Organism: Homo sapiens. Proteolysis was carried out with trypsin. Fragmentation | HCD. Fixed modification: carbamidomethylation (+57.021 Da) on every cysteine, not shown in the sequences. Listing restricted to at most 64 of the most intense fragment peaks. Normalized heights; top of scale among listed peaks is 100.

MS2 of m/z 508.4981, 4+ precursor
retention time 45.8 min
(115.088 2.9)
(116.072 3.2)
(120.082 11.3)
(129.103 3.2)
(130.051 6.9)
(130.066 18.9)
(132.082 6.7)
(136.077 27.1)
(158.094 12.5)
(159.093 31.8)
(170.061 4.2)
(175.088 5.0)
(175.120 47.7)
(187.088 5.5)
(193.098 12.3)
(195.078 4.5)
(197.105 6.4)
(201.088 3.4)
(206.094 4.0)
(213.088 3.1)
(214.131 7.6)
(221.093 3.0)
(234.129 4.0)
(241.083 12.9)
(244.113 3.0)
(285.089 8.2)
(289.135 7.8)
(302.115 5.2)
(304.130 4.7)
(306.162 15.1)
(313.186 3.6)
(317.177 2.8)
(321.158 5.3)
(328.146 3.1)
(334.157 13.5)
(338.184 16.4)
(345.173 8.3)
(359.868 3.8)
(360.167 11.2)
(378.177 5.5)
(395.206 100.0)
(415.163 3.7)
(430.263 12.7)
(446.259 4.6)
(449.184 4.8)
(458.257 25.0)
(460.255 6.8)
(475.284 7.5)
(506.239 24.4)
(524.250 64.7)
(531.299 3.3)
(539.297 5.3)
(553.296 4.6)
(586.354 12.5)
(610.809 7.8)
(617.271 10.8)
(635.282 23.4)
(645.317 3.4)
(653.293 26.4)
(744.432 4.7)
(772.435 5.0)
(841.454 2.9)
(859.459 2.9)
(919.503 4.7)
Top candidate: GRMIKWFWDSAEEGYR
Assignment confidence: confident
PTMs: none
Share of listed intensity explained: 77%
Protein: 1-aminocyclopropane-1-carboxylate synthase-like protein 1 (ACCS, Q96QU6)
Protein positions: 67-82
Neutral mass: 2029.963 Da
Stretches of unproven order: G1-R2, S10-A11
Explained peaks: y1 (175.120); y2 (338.184); y3 (395.206); y4 (524.250); y5 (653.293); b2 (214.131); b3 (345.173); b4 (458.257); b5 (586.354); b6 (772.435); b7 (919.503); b7(2+) (460.255); b8(2+) (553.296); b9(2+) (610.809); y1-NH3 (158.094); y2-NH3 (321.158); y3-NH3 (378.177); y4-H2O (506.239); y5-H2O (635.282); b2-NH3 (197.105); b3-NH3 (328.146); b10-H2O(2+) (645.317); a3 (317.177); a4 (430.263); int. GY-CO (193.098); int. AE (201.088); int. GY (221.093); int. WD (302.115); int. WF-CO (306.162); int. WF (334.157); int. FWD (449.184); Imm-F (120.082); Imm-Y (136.077); Imm-W (159.093)